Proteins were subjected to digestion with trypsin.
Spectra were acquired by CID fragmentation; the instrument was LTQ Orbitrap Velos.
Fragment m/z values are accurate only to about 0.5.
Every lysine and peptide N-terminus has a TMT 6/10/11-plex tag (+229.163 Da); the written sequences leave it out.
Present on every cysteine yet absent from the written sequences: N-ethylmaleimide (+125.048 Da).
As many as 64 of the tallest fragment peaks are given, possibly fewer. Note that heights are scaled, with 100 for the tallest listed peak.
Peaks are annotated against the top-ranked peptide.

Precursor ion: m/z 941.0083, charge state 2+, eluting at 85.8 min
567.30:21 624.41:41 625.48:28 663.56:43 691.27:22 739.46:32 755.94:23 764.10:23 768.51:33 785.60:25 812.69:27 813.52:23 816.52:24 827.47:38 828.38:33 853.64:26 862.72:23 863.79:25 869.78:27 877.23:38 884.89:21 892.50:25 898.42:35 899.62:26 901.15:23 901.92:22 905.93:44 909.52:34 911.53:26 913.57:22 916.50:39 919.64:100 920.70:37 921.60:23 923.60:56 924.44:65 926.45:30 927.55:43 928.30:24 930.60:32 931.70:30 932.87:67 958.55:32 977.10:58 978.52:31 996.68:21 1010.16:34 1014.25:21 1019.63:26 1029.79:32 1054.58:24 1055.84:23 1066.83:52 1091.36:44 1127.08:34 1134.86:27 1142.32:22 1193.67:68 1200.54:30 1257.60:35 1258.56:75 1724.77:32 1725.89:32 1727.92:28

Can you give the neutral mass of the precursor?
It comes to 1880.002 Da, via (m/z − 1.00728) × 2.

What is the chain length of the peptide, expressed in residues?
11 residues long.

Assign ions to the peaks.
624.41 y3
739.46 y4
827.47 b4
923.60 y6
958.55 b5
1054.58 y7
1257.60 b8

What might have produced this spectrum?
1. QQCLMALDTFK, near certain, 99%

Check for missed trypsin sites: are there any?
None were missed.